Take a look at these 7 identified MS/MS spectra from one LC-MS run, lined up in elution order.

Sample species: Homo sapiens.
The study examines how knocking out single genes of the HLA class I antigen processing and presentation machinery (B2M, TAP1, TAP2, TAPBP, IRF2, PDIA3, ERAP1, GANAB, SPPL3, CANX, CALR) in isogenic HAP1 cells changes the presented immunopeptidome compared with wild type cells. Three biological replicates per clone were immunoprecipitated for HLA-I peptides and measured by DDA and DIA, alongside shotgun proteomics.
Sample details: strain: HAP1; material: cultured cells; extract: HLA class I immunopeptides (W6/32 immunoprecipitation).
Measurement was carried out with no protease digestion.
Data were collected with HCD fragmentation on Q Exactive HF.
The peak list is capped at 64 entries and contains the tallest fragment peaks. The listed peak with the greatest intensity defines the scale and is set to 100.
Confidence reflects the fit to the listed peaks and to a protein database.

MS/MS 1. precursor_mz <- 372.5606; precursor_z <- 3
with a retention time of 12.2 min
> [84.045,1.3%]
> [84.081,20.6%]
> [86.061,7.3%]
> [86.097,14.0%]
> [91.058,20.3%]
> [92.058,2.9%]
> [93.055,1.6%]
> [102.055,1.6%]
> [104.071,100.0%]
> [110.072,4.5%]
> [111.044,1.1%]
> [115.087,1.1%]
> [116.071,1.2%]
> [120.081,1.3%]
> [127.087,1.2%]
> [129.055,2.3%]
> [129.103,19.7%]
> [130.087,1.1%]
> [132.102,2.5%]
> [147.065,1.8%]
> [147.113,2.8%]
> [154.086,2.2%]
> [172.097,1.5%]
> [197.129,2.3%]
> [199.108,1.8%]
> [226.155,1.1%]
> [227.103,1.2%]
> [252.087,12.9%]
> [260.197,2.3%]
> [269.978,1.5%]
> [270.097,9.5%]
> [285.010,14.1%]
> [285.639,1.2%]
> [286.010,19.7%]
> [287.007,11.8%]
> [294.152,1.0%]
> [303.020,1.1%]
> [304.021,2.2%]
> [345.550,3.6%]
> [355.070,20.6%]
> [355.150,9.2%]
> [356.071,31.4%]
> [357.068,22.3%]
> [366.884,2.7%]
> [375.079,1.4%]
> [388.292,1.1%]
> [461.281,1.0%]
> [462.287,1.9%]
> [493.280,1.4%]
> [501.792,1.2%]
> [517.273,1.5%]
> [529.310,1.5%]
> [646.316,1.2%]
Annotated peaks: y1 +L (132.102); y2 +K (260.197); y3 +K (388.292); precursor-NH3^3+ (366.884); imm K-NH3 (84.081); imm L/I (86.097); imm H (110.072)
Suggested sequence: KM(ox)TTHLKKL
P(correct): 90%
Backbone bonds with an ion: 3 of 8 | Organism: Homo sapiens | Residues the ladder does not order: K1-L6

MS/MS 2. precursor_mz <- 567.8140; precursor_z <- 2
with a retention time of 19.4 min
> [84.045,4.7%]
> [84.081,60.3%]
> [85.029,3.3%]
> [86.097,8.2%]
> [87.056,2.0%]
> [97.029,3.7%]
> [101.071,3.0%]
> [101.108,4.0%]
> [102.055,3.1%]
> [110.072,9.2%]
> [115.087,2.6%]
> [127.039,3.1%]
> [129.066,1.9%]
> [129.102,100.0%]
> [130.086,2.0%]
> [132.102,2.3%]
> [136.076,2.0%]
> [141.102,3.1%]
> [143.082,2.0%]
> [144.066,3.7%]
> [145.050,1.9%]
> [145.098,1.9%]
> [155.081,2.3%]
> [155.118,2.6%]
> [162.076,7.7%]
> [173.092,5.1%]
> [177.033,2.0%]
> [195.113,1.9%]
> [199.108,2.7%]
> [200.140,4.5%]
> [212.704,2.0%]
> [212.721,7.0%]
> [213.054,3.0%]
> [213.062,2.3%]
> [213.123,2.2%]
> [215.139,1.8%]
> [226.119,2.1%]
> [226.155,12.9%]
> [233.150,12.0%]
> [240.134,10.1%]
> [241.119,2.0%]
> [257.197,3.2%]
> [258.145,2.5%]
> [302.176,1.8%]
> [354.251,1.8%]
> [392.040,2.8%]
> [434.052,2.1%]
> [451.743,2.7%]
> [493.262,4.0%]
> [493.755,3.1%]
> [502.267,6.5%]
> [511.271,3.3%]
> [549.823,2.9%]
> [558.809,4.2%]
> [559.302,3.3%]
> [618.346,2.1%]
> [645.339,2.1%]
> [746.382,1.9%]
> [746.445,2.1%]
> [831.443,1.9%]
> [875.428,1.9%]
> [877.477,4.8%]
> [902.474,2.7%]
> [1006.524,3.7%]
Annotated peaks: y1 +L (132.102); y2 +T (233.150); y6 (618.346); y7 +K (746.445); y8 +M (877.477); y9 +E (1006.524); b2 +KE (258.145); b7 (831.443); b8 +A (902.474); b8^2+ (451.743); b9^2+ +T (502.267); y2-H2O (215.139); b2-H2O (240.134); b2-NH3 (241.119); b9-H2O^2+ (493.262); b9-NH3^2+ (493.755); a1 (101.108); precursor-H2O^2+ (558.809); precursor-NH3^2+ (559.302); imm E-H2O (84.045); imm K-NH3 (84.081); imm L/I (86.097); imm E (102.055)
Suggested sequence: KEMKDKAATL
P(correct): 99%
Backbone bonds with an ion: 7 of 9 | Organism: Homo sapiens | Residues the ladder does not order: D5-A7

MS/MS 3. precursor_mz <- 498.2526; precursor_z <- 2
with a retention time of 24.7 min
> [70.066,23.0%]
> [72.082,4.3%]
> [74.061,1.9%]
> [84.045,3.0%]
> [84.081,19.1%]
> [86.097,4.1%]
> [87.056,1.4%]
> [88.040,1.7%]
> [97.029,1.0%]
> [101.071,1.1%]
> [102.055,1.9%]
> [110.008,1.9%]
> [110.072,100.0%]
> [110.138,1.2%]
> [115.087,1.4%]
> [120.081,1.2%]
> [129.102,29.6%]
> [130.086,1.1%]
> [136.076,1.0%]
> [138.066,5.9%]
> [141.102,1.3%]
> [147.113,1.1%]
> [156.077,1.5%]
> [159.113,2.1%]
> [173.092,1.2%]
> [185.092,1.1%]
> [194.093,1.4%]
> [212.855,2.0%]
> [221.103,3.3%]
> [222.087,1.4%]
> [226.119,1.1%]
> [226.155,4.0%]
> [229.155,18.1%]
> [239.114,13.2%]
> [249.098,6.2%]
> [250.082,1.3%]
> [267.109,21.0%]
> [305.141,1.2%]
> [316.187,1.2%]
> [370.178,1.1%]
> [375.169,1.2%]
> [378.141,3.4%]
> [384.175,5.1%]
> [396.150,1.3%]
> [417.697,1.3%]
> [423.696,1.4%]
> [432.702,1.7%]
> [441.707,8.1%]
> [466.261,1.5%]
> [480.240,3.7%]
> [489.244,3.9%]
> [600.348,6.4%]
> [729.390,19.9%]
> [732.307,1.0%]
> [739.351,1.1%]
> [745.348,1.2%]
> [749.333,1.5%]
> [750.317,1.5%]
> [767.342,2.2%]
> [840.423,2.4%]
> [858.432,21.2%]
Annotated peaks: y2 +PL (229.155); y3 +S (316.187); y6 +GRA (600.348); y7 +E (729.390); y8 +E (858.432); b2 +HE (267.109); b3 +E (396.150); b5^2+ +GR (305.141); b7 +AS (767.342); b7^2+ (384.175); b8^2+ +P (432.702); y8-H2O (840.423); b2-H2O (249.098); b3-H2O (378.141); b7-H2O (749.333); b7-NH3 (750.317); b7-H2O^2+ (375.169); b8-H2O^2+ (423.696); a2 (239.114); a7 (739.351); precursor-H2O^2+ (489.244); internal-SP (185.092); imm P (70.066); imm E-H2O (84.045); imm L/I (86.097); imm E (102.055); imm H (110.072)
Suggested sequence: HEEGRASPL
P(correct): 99%
Backbone bonds with an ion: 7 of 8 | Organism: Homo sapiens | Residues the ladder does not order: G4-R5

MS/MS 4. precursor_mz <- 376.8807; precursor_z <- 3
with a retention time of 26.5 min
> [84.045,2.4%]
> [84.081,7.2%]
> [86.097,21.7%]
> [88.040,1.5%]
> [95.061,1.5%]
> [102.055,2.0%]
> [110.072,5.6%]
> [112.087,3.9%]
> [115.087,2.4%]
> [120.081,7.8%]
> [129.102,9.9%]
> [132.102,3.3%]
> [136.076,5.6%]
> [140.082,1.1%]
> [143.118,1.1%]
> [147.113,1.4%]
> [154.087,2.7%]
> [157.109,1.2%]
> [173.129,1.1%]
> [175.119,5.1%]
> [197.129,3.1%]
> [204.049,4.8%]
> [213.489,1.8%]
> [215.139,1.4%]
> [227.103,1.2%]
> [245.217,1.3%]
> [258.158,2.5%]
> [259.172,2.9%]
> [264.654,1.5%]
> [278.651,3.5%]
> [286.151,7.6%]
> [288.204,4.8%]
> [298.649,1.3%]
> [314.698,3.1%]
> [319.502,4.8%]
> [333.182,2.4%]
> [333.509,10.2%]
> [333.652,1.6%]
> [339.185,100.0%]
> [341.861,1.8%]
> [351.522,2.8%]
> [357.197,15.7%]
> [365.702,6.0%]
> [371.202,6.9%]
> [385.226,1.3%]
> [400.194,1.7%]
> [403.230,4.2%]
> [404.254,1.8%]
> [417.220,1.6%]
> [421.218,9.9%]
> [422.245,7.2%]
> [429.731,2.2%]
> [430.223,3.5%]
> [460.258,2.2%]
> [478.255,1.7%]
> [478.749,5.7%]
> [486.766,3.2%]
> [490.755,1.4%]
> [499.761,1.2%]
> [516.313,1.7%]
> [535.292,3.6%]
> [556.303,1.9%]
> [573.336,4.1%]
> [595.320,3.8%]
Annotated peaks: y1 +L (132.102); y2 +R (288.204); y3 +D (403.230); y4 +L (516.313); y5 +G (573.336); y7^2+ +NR (422.245); y8^2+ +E (486.766); b2 +RE (286.151); b3 +N (400.194); b4^2+ +R (278.651); b7^2+ +GLD (421.218); y8-NH3^2+ (478.255); b5-NH3^2+ (298.649); b8-NH3^2+ (490.755); a2 (258.158); precursor-NH3^3+ (371.202); imm E-H2O (84.045); imm L/I (86.097); imm D (88.040); imm E (102.055); imm R-NH3 (112.087)
Suggested sequence: RENRGLDRL
P(correct): 99%
Backbone bonds with an ion: 8 of 8 | Organism: Homo sapiens | Residues the ladder does not order: none

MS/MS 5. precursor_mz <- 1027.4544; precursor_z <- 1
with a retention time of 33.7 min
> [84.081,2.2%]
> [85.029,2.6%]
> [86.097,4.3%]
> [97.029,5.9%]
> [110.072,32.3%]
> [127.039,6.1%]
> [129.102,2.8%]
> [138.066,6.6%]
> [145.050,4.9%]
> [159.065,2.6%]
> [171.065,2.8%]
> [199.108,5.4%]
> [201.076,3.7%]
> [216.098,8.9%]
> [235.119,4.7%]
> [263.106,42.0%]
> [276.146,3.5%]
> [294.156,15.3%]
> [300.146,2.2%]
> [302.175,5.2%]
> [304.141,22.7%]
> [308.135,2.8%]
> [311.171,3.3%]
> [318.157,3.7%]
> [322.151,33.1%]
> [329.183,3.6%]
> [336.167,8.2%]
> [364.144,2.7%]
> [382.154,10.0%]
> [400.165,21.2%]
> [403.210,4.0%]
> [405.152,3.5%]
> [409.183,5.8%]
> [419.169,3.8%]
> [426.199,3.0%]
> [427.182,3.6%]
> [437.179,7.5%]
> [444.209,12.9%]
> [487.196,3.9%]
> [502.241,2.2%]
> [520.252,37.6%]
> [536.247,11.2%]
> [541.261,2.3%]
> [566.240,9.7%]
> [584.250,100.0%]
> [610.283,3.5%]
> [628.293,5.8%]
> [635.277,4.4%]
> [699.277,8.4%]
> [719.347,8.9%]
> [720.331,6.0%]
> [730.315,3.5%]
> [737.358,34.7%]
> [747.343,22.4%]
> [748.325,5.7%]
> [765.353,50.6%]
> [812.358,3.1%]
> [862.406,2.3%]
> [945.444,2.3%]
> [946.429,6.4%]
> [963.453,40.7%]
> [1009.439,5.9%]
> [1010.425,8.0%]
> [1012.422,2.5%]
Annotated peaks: y2 +PM(ox) (263.106); y3 +H (400.165); y4 +S (487.196); y5 +P (584.250); y6 +D (699.277); y7 +I (812.358); b2 +NT (216.098); b3 +I (329.183); b4 +D (444.209); b5 +P (541.261); b6 +S (628.293); b7 +H (765.353); b8 +P (862.406); y2-CH4SO (199.108); y3-CH4SO (336.167); y3-H2O (382.154); y5-CH4SO (520.252); y5-H2O (566.240); y6-CH4SO (635.277); b4-H2O (426.199); b4-NH3 (427.182); b6-H2O (610.283); b7-H2O (747.343); b7-NH3 (748.325); a7 (737.358); precursor-CH4SO (963.453); precursor-H2O (1009.439); precursor-NH3 (1010.425); internal-HP (235.119); internal-PSH-H2O (304.141); internal-PSH (322.151); internal-DPSH (437.179); imm L/I (86.097); imm H (110.072)
Suggested sequence: NTIDPSHPM(ox)
P(correct): 99%
Backbone bonds with an ion: 7 of 8 | Organism: Homo sapiens | Residues the ladder does not order: N1-T2

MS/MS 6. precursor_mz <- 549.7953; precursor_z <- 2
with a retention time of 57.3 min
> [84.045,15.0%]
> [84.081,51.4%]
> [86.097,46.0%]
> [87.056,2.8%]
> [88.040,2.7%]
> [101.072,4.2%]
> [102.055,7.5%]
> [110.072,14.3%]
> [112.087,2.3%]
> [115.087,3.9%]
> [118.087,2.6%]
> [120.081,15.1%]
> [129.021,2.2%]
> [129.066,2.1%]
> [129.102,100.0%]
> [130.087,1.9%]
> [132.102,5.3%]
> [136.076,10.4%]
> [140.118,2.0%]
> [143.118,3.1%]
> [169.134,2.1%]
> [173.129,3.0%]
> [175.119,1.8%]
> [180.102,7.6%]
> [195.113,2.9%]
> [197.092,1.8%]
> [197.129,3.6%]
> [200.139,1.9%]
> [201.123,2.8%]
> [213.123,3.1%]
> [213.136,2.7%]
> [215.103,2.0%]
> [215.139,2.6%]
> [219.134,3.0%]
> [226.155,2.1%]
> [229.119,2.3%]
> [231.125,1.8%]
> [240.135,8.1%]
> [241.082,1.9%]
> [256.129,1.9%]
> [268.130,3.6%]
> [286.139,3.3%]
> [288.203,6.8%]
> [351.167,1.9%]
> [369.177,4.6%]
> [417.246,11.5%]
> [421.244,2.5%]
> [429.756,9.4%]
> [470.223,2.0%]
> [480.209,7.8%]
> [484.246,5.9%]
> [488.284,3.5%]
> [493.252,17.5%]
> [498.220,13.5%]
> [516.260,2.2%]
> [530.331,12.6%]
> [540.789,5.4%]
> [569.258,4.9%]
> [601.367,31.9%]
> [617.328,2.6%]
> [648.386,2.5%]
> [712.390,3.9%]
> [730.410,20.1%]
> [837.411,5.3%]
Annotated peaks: y1 +L (132.102); y2 +R (288.203); y3 +E (417.246); y4 +I (530.331); y5 +A (601.367); y6 +E (730.410); y7^2+ +K (429.756); b2 +(pyro)-QE (241.082); b3 +K (369.177); b4 +E (498.220); b5 +A (569.258); b8^2+ +IER (484.246); y7-NH3^2+ (421.244); b3-H2O (351.167); b4-H2O (480.209); a1 (84.045); a4 (470.223); precursor-H2O^2+ (540.789); imm K-NH3 (84.081); imm L/I (86.097); imm Q (101.072); imm E (102.055); imm R-NH3 (112.087)
Suggested sequence: (pyro)-QEKEAIERL
P(correct): 99%
Backbone bonds with an ion: 7 of 8 | Residues the ladder does not order: Q1-E2

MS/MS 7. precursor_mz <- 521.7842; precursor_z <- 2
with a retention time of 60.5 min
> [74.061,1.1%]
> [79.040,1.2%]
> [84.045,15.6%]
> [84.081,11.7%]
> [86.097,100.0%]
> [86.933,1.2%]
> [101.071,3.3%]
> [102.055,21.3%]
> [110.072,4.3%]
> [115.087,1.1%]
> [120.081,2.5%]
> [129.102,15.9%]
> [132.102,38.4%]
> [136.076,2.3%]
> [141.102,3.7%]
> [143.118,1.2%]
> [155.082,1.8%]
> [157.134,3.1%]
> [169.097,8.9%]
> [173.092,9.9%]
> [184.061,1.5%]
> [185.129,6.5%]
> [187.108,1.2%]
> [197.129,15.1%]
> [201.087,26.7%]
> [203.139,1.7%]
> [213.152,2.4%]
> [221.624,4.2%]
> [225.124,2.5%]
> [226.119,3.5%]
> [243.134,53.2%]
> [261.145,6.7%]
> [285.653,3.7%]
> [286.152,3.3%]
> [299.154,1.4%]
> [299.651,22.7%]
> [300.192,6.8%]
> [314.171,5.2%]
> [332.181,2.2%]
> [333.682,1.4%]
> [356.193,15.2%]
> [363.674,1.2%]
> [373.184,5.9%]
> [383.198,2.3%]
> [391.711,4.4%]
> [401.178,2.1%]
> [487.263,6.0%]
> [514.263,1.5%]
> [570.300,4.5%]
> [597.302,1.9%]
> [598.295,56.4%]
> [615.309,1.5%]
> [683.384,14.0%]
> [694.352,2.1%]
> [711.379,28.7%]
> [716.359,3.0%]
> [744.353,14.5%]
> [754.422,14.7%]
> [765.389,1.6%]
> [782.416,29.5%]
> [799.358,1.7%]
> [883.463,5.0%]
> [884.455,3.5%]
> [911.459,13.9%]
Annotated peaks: y1 +L (132.102); y2 +E (261.145); y3 +A (332.181); b2 +RE (286.152); b3 +S (373.184); b5 +PQ (598.295); b5^2+ (299.651); b6 +L (711.379); b6^2+ (356.193); b7 +A (782.416); b7^2+ (391.711); b8 +E (911.459); y2-H2O (243.134); y3-H2O (314.171); b6-NH3 (694.352); b7-NH3 (765.389); b7-NH3^2+ (383.198); a5 (570.300); a6 (683.384); a7 (754.422); a8 (883.463); internal-LA-CO (157.134); internal-AE-CO (173.092); internal-LA (185.129); internal-AE (201.087); internal-PQ (226.119); imm E-H2O (84.045); imm L/I (86.097); imm Q (101.071); imm E (102.055)
Suggested sequence: RESPQLAEL
P(correct): 99%
Backbone bonds with an ion: 6 of 8 | Organism: Homo sapiens | Residues the ladder does not order: R1-E2, P4-Q5
Likely also present: REDITEPAI [z=2] - y2 (203.139); y3 (300.192); b3 (401.178); b4 (514.263); b5 (615.309); b6 (744.353)